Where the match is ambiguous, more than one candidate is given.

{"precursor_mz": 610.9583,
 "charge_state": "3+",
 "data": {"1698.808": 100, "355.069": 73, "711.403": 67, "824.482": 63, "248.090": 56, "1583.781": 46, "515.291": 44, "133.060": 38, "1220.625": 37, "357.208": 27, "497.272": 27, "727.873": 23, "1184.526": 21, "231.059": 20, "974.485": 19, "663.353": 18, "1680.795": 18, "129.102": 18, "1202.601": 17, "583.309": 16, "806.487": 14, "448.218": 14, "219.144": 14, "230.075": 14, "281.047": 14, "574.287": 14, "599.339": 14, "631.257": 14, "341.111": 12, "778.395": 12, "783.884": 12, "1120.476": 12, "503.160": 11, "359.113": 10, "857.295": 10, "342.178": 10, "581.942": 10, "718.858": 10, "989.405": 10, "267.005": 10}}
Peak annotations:
y1: 133.06
y2: 248.09
y9: 1120.48
b3: 357.21
b5: 515.29
b7: 711.40
b8: 824.48
b12(2+): 663.35
b13(2+): 727.87
b14: 1583.78
b15: 1698.81
y2-18: 230.08
y2-17: 231.06
y3-18: 359.11
b5-18: 497.27
b8-18: 806.49
b13-18(2+): 718.86
b14-17(2+): 783.88
b15-18: 1680.80
int(EDEE): 503.16
Match: KLDGTPVIKEDEEEDN 99%
Formula: C76H123N19O33; Precursor mass error: +0.0 ppm; Matched intensity: 63%; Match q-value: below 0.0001; Protein match: Dynein axonemal light chain 1 (DNAL1, A0A8D1DST7); Location: 205-220; Residues whose order the peaks leave open: K1-D3, G4-T5, P6-V7, K9-E12

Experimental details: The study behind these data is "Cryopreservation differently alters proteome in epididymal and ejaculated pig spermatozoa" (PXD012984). organism=Sus scrofa domesticus. enzyme=trypsin. Run on TripleTOF 5600.